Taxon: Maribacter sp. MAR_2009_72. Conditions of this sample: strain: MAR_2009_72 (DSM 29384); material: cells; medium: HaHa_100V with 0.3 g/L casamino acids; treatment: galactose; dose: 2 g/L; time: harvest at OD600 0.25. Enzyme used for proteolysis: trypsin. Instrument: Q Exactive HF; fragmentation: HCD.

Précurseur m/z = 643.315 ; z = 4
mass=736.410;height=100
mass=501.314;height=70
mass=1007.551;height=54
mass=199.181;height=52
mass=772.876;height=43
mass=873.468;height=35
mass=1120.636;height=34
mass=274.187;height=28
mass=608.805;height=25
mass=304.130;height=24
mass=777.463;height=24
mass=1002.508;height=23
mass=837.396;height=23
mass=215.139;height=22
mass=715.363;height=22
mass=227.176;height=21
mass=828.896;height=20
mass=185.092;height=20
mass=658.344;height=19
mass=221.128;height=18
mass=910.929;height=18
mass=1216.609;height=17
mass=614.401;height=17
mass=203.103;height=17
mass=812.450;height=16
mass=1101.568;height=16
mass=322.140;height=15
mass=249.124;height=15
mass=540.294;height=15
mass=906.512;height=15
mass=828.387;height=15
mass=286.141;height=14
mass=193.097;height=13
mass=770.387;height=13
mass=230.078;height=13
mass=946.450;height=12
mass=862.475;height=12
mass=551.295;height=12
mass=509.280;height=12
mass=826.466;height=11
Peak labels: 274.187 y(2), 540.294 y(4), 736.410 y(6), 873.468 y(7), 1002.508 y(8), 1101.568 y(9), 551.295 y(9)++, 1216.609 y(10), 608.805 y(10)++, 658.344 y(11)++, 715.363 y(12)++, 772.876 y(13)++, 837.396 y(14)++, 910.929 y(15)++, 946.450 y(16)++, 227.176 b(2), 828.387 y(14)-H2O++, 199.181 a(2), 230.078 N(+0.98)N internal, 304.130 SSF-H2O internal, 322.140 SSF internal, 828.896 y(14)-H2O++ 13C
Suggested sequence: LISSFMAFEN(+0.98)NVDVEHPVHEVR [good]; LISSFMAFENN(+0.98)VDVEHPVHEVR [speculative]
Mods: deamidation on N10
Bond coverage: 14 of 21